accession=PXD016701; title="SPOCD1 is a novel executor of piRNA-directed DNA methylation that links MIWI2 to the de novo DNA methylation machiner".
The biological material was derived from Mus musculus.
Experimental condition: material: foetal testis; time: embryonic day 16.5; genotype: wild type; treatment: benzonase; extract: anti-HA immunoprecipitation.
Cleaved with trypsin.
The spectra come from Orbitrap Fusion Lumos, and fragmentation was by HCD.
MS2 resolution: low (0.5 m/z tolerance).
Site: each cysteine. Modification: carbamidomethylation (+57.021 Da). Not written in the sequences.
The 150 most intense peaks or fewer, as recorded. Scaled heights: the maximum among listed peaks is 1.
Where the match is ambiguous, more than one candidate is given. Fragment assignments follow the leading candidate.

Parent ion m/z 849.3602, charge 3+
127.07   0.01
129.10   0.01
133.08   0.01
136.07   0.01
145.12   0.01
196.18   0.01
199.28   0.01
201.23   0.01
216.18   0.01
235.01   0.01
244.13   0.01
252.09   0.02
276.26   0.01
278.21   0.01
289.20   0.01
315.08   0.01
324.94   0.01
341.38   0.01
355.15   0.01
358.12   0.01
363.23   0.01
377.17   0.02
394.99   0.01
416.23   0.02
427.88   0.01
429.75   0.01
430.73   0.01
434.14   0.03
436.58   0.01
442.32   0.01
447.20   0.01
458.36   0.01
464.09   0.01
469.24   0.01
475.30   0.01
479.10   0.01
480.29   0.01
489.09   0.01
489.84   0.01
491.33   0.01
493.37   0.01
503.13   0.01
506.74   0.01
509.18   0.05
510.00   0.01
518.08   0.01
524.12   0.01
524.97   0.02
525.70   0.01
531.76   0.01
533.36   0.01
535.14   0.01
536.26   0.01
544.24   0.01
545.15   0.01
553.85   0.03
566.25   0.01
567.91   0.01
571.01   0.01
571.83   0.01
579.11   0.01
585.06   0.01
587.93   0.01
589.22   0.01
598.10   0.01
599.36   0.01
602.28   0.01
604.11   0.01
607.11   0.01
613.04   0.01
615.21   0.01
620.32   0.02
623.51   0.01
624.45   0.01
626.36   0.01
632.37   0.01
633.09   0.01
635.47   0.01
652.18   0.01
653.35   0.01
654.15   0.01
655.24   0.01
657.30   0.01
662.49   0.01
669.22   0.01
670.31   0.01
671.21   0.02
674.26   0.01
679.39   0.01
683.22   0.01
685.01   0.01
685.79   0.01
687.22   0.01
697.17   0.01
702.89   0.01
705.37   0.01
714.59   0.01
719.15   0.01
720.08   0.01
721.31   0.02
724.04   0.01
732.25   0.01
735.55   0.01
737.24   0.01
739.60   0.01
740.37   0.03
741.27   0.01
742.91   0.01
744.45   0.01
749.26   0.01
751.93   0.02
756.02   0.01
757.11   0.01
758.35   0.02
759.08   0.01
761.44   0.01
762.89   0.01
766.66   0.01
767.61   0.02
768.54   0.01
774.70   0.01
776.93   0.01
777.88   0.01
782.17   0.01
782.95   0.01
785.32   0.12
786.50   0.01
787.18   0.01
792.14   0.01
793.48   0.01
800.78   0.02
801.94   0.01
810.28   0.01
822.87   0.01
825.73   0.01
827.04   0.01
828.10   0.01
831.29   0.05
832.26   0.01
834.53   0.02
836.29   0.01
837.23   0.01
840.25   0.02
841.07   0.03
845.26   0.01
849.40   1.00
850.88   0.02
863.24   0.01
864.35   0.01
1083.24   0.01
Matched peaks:
377.17: y3
434.14: y4
533.36: y5
620.32: y6
721.31: y7
836.29: y8
785.32: y15 2+
252.09: b2
509.18: b4
863.24: b7
553.85: b9 2+
732.25: b13 2+
129.10: y1-H2O
416.23: y4-H2O
602.28: y6-H2O
235.01: b2-NH3
510.00: b4 isotope
864.35: b7 isotope
Ranking:
  NHEQPEQNEASQASCDTSVGTEK (high)
Elemental formula: C99H156N32O45S; Monoisotopic mass: 2545.0623 Da; Error: -1.4 ppm; Share of listed intensity explained: 15%; Bond coverage: 12 of 22; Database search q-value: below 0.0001; Measured neutral mass: 2545.059 Da; Order not shown by the fragments: N1-H2, E3-Q4, P5-Q7, A10-A13, S14-C15, T21-K23